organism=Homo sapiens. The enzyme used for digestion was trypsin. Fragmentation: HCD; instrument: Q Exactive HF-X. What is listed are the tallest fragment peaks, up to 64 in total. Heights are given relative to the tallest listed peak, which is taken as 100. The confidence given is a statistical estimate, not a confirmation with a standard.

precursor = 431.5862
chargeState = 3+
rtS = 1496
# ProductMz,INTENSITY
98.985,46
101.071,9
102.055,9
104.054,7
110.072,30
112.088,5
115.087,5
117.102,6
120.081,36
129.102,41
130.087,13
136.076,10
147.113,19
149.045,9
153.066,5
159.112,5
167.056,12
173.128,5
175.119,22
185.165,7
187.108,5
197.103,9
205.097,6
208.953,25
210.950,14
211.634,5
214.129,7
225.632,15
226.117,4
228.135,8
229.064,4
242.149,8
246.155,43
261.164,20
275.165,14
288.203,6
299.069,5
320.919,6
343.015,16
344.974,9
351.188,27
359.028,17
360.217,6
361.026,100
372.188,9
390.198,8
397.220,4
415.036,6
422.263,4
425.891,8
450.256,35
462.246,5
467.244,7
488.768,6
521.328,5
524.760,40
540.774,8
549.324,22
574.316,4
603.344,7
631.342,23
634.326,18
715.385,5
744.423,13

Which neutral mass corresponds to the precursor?
The calculation (m/z − 1.00728) × 3 returns 1291.737 Da.

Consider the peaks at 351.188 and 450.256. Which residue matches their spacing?
Taking the difference yields 99.068, in agreement with valine (V), residue mass 99.068.

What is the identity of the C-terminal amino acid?
Residue: lysine (K).

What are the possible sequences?
GRHVVLGAIENK (99%)

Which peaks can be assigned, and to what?
129.102 [y1-H2O]; 450.256 [b4]; 110.072 [imm. H]; 351.188 [b3]; 631.342 [y6]; 549.324 [b5]; 147.113 [y1]; 225.632 [b4^2]; 275.165 [b5^2]; 130.087 [y1-NH3]; 744.423 [y7]; 372.188 [y3-H2O]; 102.055 [imm. E]; 197.103 [b2-NH3]; 390.198 [y3]; 242.149 [int LGA]; 214.129 [b2]; 360.217 [b7^2]; 521.328 [a5]; 112.088 [imm. R-NH3]; 574.316 [y5]; 422.263 [a4]

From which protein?
N-alpha-acetyltransferase 10 (NAA10, P41227), residues 168 to 179.